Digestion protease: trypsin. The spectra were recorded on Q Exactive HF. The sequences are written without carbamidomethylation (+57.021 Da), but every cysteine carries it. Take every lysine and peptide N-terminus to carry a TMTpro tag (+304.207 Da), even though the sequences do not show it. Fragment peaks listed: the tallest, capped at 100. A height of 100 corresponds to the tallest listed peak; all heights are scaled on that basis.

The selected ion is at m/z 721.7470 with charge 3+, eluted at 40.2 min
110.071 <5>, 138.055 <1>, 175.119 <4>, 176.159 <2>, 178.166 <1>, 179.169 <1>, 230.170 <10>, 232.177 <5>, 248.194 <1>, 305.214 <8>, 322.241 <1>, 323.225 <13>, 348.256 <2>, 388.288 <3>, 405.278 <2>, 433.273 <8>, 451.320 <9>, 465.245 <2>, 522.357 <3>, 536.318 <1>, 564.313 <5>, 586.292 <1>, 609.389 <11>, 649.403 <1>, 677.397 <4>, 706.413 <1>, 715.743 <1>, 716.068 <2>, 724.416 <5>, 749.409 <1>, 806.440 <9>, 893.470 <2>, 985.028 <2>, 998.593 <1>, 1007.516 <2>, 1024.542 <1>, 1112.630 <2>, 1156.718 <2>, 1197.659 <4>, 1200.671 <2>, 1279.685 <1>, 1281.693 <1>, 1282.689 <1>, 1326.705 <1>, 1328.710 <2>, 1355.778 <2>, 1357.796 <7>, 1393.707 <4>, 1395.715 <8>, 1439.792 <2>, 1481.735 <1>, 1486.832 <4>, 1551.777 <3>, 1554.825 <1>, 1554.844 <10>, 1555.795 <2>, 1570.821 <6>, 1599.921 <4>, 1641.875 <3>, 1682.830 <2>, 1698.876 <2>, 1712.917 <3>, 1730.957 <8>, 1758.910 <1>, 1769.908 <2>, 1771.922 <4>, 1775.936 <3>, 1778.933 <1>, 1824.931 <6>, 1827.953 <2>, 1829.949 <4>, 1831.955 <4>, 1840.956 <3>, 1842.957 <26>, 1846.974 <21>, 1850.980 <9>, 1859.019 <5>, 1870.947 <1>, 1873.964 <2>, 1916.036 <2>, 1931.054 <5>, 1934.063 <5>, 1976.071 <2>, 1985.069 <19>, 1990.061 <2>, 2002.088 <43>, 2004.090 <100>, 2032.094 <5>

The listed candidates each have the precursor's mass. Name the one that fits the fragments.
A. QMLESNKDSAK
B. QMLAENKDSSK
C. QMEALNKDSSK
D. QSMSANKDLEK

It's A: QMLESNKDSAK.

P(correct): 0.99
Peak labels: 305.214 (intact tag); 405.278 (a1); 433.273 (b1); 451.320 (y1); 522.357 (y2); 536.318 (a2); 564.313 (b2); 609.389 (y3); 649.403 (a3); 677.397 (b3); 715.743 (p-18(3+)); 716.068 (p-17(3+)); 724.416 (y4); 749.409 (int(SNKD)); 806.440 (b4); 893.470 (b5); 1007.516 (b6); 1156.718 (y5); 1357.796 (y7); 1486.832 (y8); 1554.844 (b8); 1599.921 (y9); 1641.875 (b9); 1712.917 (b10); 1730.957 (y10)